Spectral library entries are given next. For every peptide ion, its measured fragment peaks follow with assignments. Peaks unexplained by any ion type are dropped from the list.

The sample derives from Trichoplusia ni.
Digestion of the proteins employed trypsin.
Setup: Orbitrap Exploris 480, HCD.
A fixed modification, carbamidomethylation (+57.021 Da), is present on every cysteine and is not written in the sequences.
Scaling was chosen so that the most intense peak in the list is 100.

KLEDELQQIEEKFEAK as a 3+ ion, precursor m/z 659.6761
- (120.082, 8.9) "imm. F"
- (129.103, 100.0) "y1-18"
- (130.087, 15.4) "y1-17"
- (147.114, 23.0) "y1"
- (200.141, 4.7) "y2-18"
- (215.140, 5.1) "int(LE-28)"
- (218.151, 33.4) "y2"
- (242.151, 6.6) "int(LQ)"
- (242.188, 5.3) "b2"
- (243.135, 8.4) "int(LE)"
- (245.078, 7.6) "int(ED)"
- (257.126, 4.3) "int(QQ)"
- (329.184, 4.9) "y3-18"
- (347.194, 6.6) "y3"
- (358.163, 7.3) "int(LED)"
- (364.696, 4.4) "b6(2+)"
- (367.200, 4.7) "y6-18(2+)"
- (371.232, 6.0) "b3"
- (374.122, 9.0) "int(EDE)"
- (428.726, 6.1) "b7(2+)"
- (431.722, 5.1) "y7-18(2+)"
- (476.253, 4.3) "y4-18"
- (486.260, 7.7) "b4"
- (487.208, 10.1) "int(LEDE)"
- (492.756, 4.1) "b8(2+)"
- (494.264, 16.5) "y4"
- (534.259, 6.2) "int(EEKF)"
- (552.789, 7.3) "y9-17(2+)"
- (598.276, 6.9) "b5-17"
- (615.304, 31.5) "b5"
- (622.359, 14.9) "y5"
- (654.007, 5.6) "parent-17(3+)"
- (700.393, 7.5) "a6"
- (710.377, 5.4) "b6-18"
- (711.364, 5.7) "b6-17"
- (728.388, 38.7) "b6"
- (751.404, 21.6) "y6"
- (839.420, 7.9) "b7-17"
- (856.447, 27.3) "b7"
- (862.436, 10.0) "y7-18"
- (868.426, 10.7) "y14(2+)"
- (880.446, 53.8) "y7"
- (924.968, 5.7) "y15(2+)"
- (967.481, 7.6) "b8-17"
- (984.506, 22.5) "b8"
- (993.531, 30.0) "y8"
- (1097.594, 5.0) "b9"
- (1103.578, 5.0) "y9-18"
- (1104.565, 12.5) "y9-17"
- (1121.592, 15.3) "y9"
- (1232.628, 6.0) "y10-17"
- (1249.649, 7.4) "y10"
- (1355.683, 4.1) "b11"
Estimated probability: 0.99